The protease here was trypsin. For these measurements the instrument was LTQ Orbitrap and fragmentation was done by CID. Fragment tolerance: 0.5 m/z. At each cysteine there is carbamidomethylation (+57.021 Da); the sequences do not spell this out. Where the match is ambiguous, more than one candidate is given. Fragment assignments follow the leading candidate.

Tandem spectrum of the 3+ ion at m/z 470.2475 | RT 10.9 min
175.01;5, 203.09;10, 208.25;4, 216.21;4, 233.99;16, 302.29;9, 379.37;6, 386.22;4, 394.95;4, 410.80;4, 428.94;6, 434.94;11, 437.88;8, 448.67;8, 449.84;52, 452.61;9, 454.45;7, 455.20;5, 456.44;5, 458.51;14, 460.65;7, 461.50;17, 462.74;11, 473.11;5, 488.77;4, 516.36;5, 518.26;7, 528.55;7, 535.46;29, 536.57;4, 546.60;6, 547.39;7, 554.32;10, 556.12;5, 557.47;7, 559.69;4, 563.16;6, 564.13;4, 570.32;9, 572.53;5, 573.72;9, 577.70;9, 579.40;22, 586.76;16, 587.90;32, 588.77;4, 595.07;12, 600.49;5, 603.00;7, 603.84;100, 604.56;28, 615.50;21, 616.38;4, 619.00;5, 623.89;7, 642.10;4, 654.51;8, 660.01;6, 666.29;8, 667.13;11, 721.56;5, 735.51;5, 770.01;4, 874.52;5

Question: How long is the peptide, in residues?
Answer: It has 14 residues.

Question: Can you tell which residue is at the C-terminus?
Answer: K, that is, lysine.

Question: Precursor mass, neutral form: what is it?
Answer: With 1.00728 as the proton mass, (m/z − 1.00728) × 3 = 1407.721 Da.

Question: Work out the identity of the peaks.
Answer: 203.09 [b2], 216.21 [y2-H2O], 233.99 [y2], 302.29 [b6^2], 437.88 [b9^2], 535.46 [y5], 536.57 [y5 iso1], 579.40 [b12-H2O^2], 587.90 [b12^2], 595.07 [y12-H2O^2], 603.84 [y12^2], 654.51 [y13^2], 735.51 [y7], 874.52 [b9]

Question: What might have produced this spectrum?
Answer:
* TTNGTKATVSVDSK (confident, 99%)

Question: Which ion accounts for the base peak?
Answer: For m/z 603.84, the assignment is y12^2: the last 12 residues (NGTKATVSVDSK), charge 2+.

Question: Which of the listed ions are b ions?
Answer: b2, b6, b9 and b12.

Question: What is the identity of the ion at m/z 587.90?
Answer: m/z 587.90 = b12^2; the first 12 residues (TTNGTKATVSVD), charge 2+.

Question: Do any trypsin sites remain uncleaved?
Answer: 1 missed: after K6.